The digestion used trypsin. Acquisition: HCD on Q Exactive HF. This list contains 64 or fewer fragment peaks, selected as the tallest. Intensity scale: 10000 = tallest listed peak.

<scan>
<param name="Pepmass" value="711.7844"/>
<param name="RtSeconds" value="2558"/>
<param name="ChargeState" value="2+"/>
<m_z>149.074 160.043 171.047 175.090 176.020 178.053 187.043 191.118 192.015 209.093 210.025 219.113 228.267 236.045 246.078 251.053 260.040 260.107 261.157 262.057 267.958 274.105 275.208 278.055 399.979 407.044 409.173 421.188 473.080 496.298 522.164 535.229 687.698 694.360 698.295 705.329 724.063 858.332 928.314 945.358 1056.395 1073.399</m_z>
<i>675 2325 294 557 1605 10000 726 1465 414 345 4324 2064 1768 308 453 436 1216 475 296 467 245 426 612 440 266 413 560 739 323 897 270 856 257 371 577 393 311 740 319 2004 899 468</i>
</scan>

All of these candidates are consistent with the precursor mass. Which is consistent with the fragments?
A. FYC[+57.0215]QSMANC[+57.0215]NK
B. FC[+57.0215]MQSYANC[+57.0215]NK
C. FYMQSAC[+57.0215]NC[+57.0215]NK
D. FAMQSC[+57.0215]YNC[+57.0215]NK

FAMQSC[+57.0215]YNC[+57.0215]NK, labeled D.

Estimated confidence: near certain, 99%
Labelled peaks: a2 191.118, b2 219.113, y2 261.157, y3 421.188, y4 535.229, y5 698.295, y6 858.332, y7-NH3 928.314, y7 945.358, y8-NH3 1056.395, y8 1073.399